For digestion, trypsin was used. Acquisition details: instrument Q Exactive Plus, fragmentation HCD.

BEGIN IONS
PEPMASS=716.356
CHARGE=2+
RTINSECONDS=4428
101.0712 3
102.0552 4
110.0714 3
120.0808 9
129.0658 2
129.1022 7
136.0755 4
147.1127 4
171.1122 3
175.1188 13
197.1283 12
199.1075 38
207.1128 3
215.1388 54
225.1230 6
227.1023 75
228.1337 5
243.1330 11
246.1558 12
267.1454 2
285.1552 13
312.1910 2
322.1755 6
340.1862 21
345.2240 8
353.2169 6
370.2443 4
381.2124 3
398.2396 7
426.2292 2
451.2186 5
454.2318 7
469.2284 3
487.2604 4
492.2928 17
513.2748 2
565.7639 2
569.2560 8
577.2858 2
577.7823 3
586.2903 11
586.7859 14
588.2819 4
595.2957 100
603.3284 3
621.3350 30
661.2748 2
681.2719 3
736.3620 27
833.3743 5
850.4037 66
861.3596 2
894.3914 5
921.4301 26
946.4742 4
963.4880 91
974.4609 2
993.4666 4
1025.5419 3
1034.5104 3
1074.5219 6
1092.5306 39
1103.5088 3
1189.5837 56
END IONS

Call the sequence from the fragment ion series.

Converting the precursor at m/z 716.356 (2+) to neutral mass gives 1430.697 Da.

Reading from the C-terminal end, the y series starts at water plus a proton (19.018):
y1 175.1188: +156.1010 = R
y2 246.1558: +71.0370 = A
y3 345.2240: +99.0682 = V
y4 492.2928: +147.0688 = F
y5 621.3350: +129.0422 = E
y6 736.3620: +115.0270 = D
y7 850.4037: +114.0417 = N
y8 963.4880: +113.0843 = L/I
y9 1092.5306: +129.0426 = E
y10 1189.5837: +97.0531 = P
End of the y ladder to MH+: 242.12 = a mass that would fit E + L/I, or K + N, or N + Q

Start at 1.007 (a proton) and follow the b series from the N-terminus:
b2 243.1330: +242.1257 = a mass that would fit E + L/I, or K + N
b3 340.1862: +97.0532 = P
b4 469.2284: +129.0422 = E

Result: [242.1257]PELNDEFVAR, incomplete where a mass is shown. Mass does not tell L from I, so L stands for either.

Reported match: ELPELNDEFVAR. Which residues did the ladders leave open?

242.1257 = EL (calculated 242.127)
Whole peptide: calculated 1430.704 Da, measured 1430.697.

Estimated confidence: secure, 99%
Explained peaks:
y(1) +R 175.1188
y(2) +A 246.1558
y(3) +V 345.2240
y(4) +F 492.2928
y(5) +E 621.3350
y(6) +D 736.3620
y(7) +N 850.4037
y(8) +L 963.4880
y(9) +E 1092.5306
y(10) +P 1189.5837
y(10) 2+ 595.2957
b(2) +EL 243.1330
b(3) +P 340.1862
b(4) +E 469.2284
y(5)-H2O 603.3284
y(7)-NH3 833.3743
y(9)-H2O 1074.5219
y(10)-H2O 2+ 586.2903
y(10)-NH3 2+ 586.7859
b(2)-H2O 225.1230
b(3)-H2O 322.1755
b(4)-H2O 451.2186
a(1) 102.0552
a(2) 215.1388
a(3) 312.1910
internal VA 171.1122
internal PE-CO 199.1075
internal PE 227.1023
internal LN 228.1337
internal PELN 454.2318
internal PELND 569.2560
immonium F 120.0808